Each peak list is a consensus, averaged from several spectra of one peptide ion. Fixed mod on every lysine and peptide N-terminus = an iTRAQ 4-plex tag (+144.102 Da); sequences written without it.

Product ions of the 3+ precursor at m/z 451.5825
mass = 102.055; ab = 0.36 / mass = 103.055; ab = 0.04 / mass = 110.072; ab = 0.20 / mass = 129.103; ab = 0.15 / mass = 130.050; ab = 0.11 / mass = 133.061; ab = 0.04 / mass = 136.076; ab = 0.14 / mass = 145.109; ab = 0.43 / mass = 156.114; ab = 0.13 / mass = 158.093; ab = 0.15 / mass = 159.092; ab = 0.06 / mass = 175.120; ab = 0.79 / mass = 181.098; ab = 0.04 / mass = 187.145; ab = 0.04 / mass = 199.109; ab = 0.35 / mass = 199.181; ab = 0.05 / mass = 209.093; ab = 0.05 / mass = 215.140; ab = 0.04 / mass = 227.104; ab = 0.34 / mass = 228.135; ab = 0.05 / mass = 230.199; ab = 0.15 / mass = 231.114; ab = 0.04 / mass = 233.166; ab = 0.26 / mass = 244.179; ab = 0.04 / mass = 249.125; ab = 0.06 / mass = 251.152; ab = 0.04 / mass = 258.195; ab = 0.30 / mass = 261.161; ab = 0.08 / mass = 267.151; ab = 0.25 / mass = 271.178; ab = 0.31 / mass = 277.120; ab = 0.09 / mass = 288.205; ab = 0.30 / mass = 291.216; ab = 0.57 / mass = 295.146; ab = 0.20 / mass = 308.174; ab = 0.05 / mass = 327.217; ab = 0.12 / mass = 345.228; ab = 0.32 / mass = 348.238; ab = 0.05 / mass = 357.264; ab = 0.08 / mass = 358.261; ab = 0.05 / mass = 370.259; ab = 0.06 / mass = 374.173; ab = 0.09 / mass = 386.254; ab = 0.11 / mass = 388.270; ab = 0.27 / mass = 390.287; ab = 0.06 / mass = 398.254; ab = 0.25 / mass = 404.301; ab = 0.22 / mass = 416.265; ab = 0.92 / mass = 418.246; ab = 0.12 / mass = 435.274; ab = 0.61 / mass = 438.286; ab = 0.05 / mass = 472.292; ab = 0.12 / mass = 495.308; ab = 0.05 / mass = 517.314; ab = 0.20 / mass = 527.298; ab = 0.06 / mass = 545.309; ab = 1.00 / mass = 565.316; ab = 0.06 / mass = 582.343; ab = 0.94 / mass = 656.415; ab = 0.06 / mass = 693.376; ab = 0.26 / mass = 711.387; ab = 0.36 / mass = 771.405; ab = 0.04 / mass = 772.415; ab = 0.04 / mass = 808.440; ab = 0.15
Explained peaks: 102.055 is Imm-E; 145.109 is intact tag; 158.093 is y(1)-17; 175.120 is y(1); 199.109 is internal EP-28; 209.093 is internal EP-18; 227.104 is internal EP; 230.199 is a(1); 233.166 is internal FI-28; 249.125 is internal EF-28; 258.195 is b(1); 261.161 is internal FI; 267.151 is internal FF-28; 271.178 is y(2)-17; 277.120 is internal EF; 288.205 is y(2); 295.146 is internal FF; 327.217 is b(2)-18; 345.228 is b(2); 374.173 is internal PEF; 388.270 is a(3); 398.254 is b(3)-18; 416.265 is b(3); 418.246 is y(3)-17; 435.274 is y(3); 517.314 is a(4); 527.298 is b(4)-18; 545.309 is b(4); 565.316 is y(4)-17; 582.343 is y(4); 693.376 is y(5)-18; 711.387 is y(5); 771.405 is b(6); 808.440 is y(6)
Peptide call: LSAEPEFFIR
Estimated confidence: confident
Monoisotopic mass: 1351.7258 Da; Intensity explained: 78%; Residues whose order the peaks leave open: none

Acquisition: The sample was prepared from Plasmodium falciparum. Note that fragmentation was by HCD.